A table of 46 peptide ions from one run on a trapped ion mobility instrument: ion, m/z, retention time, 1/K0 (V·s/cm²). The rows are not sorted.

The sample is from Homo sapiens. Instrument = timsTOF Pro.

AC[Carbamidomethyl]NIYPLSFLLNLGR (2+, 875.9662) RT 106.6 min; 1/K0 = 1.121
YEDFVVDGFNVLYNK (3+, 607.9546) RT 87.8 min; 1/K0 = 0.893
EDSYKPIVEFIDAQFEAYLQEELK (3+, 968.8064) RT 109.5 min; 1/K0 = 1.037
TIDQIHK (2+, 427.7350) RT 10.3 min; 1/K0 = 0.762
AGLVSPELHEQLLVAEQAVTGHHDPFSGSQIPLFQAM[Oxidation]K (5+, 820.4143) RT 92.6 min; 1/K0 = 1.014
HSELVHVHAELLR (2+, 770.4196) RT 35.6 min; 1/K0 = 1.122
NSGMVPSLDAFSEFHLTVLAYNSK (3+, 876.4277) RT 97.0 min; 1/K0 = 0.990
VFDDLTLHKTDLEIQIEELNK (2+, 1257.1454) RT 76.3 min; 1/K0 = 1.346
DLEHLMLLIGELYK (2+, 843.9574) RT 108.4 min; 1/K0 = 1.114
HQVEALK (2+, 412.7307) RT 2.2 min; 1/K0 = 0.812
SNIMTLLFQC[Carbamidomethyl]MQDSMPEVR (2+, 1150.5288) RT 108.1 min; 1/K0 = 1.237
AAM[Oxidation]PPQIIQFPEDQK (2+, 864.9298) RT 60.6 min; 1/K0 = 1.100
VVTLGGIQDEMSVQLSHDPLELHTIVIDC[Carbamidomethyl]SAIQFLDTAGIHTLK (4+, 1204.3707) RT 104.9 min; 1/K0 = 1.273
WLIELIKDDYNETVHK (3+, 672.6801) RT 74.9 min; 1/K0 = 0.933
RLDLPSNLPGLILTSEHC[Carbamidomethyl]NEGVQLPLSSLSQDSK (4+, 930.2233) RT 93.3 min; 1/K0 = 0.929
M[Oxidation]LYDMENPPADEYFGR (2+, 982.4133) RT 65.5 min; 1/K0 = 1.168
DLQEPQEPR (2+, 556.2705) RT 29.3 min; 1/K0 = 0.865
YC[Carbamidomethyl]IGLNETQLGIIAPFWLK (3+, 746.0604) RT 105.5 min; 1/K0 = 0.998
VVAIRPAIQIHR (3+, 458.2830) RT 38.4 min; 1/K0 = 0.778
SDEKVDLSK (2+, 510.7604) RT 16.0 min; 1/K0 = 0.839
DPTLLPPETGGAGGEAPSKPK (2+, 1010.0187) RT 44.1 min; 1/K0 = 1.161
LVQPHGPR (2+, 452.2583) RT 15.4 min; 1/K0 = 0.820
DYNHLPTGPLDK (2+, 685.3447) RT 44.4 min; 1/K0 = 0.990
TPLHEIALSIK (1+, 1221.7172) RT 50.2 min; 1/K0 = 0.789
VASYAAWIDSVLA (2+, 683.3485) RT 103.6 min; 1/K0 = 0.987
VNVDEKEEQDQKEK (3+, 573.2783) RT 13.7 min; 1/K0 = 0.849
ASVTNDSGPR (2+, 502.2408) RT 11.3 min; 1/K0 = 0.811
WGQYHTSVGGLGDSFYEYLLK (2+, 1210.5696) RT 86.5 min; 1/K0 = 1.330
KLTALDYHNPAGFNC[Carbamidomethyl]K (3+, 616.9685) RT 41.3 min; 1/K0 = 0.862
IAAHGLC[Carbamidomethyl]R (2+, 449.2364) RT 15.3 min; 1/K0 = 0.820
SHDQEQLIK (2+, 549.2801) RT 17.3 min; 1/K0 = 0.890
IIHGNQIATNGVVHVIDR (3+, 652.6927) RT 44.4 min; 1/K0 = 0.982
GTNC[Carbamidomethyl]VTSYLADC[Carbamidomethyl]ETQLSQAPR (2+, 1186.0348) RT 68.1 min; 1/K0 = 1.275
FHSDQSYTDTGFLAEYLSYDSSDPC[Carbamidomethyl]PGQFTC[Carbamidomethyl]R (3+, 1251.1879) RT 84.8 min; 1/K0 = 1.129
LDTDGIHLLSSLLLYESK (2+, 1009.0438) RT 100.6 min; 1/K0 = 1.216
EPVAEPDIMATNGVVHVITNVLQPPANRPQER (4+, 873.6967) RT 90.6 min; 1/K0 = 1.067
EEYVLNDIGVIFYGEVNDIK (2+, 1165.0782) RT 104.3 min; 1/K0 = 1.302
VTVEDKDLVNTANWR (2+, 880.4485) RT 50.8 min; 1/K0 = 1.137
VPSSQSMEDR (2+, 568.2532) RT 19.8 min; 1/K0 = 0.898
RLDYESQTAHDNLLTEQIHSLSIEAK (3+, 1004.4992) RT 63.8 min; 1/K0 = 1.107
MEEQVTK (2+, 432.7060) RT 12.1 min; 1/K0 = 0.788
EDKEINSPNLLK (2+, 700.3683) RT 36.6 min; 1/K0 = 1.001
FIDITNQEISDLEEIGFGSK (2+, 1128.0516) RT 98.8 min; 1/K0 = 1.257
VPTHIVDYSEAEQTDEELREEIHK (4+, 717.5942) RT 56.7 min; 1/K0 = 0.950
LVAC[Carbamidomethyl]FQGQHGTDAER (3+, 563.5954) RT 29.6 min; 1/K0 = 0.846
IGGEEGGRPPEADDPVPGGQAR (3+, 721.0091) RT 34.9 min; 1/K0 = 0.892